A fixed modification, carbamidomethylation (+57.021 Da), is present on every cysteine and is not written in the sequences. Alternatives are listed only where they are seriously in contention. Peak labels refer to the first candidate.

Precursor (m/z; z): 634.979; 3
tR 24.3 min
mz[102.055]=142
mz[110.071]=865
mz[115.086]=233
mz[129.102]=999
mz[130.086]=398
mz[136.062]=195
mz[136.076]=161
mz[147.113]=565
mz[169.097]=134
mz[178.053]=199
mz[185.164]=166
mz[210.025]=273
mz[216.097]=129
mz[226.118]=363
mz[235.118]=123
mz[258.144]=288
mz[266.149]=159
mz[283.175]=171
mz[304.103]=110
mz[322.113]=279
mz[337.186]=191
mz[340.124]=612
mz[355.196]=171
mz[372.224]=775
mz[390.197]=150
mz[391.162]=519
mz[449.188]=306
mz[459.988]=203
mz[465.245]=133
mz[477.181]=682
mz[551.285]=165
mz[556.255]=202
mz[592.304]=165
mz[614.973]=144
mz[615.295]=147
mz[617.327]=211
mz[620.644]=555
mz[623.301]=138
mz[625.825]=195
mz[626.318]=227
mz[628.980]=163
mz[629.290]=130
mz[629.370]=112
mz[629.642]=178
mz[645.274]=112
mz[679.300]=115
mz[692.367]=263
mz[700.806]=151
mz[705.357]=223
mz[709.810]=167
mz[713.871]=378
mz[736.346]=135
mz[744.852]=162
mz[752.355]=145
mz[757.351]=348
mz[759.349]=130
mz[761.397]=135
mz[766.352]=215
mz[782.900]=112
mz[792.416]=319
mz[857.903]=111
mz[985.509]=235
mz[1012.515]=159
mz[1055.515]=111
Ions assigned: y1 = 147.11 | y3 = 372.22 | y6 = 629.37 | y7 = 792.42 | y8²⁺ = 465.25 | y10²⁺ = 551.29 | y13²⁺ = 713.87 | b3 = 340.12 | b4 = 477.18 | b6 = 645.27 | b10²⁺ = 556.26 | b13²⁺ = 709.81 | b14²⁺ = 766.35 | y1-H2O = 129.10 | y1-NH3 = 130.09 | y2-NH3 = 258.14 | y3-NH3 = 355.20 | y13-NH3²⁺ = 705.36 | b3-H2O = 322.11 | b13-H2O²⁺ = 700.81 | b14-H2O²⁺ = 757.35 | a4 = 449.19 | p-H2O³⁺ = 628.98 | internal-PA = 169.10 | internal-PQ = 226.12 | internal-HP = 235.12 | Imm-H = 110.07 | Imm-Y = 136.08
Possible sequences:
* DSHHPAR[+0.9840]TAHYGSLPQK (probable, 85%)
PTMs: citrullination on R7
Theoretical neutral mass: 1901.9133 Da
Matched intensity: 58%
Protein match: Myelin basic protein (MBP, P02686)
Position in protein: 193-209
Observed mass: 1901.915 Da

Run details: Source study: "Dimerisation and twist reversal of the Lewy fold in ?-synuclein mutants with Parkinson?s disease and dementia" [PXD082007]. Species sampled: Homo sapiens. The sample: material: brain; extract: sarkosyl-insoluble fraction; clinical group: Parkinson's disease; method: label-free LC-MS/MS, Q Exactive Plus. The peptides come from proteins digested with trypsin. Method used for fragmentation: HCD.